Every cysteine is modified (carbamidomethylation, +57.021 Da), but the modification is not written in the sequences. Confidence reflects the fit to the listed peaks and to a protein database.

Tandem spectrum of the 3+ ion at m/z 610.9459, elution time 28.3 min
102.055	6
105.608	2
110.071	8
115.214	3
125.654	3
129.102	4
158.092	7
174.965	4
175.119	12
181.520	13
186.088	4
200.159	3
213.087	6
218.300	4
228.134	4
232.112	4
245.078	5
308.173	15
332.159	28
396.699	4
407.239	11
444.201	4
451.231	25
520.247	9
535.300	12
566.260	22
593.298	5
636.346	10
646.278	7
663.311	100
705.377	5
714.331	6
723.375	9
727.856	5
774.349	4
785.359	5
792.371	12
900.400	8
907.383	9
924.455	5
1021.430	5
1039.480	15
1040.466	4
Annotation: y1 +R at 175.119, y3 +FE at 451.231, y4 +D at 566.260, y5 +P at 663.311, y5²⁺ at 332.159, y7 +DE at 907.383, y8 +N at 1021.430, b3 +VAH at 308.173, b4 +V at 407.239, b5 +Q at 535.300, b6 +T at 636.346, b7 +S at 723.375, b9 +SN at 924.455, b10 +D at 1039.480, b10²⁺ at 520.247, y1-NH3 at 158.092, y5-NH3 at 646.278, y6-H2O at 774.349, b7-H2O at 705.377, b8-H2O²⁺ at 396.699, internal PD at 213.087, internal VQ at 228.134, internal DE at 245.078, immonium E at 102.055, immonium H at 110.071
Top candidate: VAHVQTSSNDEPDFER (almost certain)
Theoretical neutral mass: 1829.8180 Da | Precursor mass error: -1.2 ppm | Intensity explained: 79% | Bond coverage: 12 of 15 | Protein: Uncharacterized protein (TGME49_299670, S8GAZ0) | Organism: Toxoplasma gondii | Precursor neutral mass: 1829.816 Da | Residues whose order the peaks leave open: V1-H3, F14-E15

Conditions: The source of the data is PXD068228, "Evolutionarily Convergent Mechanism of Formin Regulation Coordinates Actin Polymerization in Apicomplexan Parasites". The sample is from Toxoplasma gondii ME49. Experimental condition: strain: ME49; extract: in-gel tryptic digest. Digest: trypsin. Instrument of acquisition: Orbitrap Eclipse.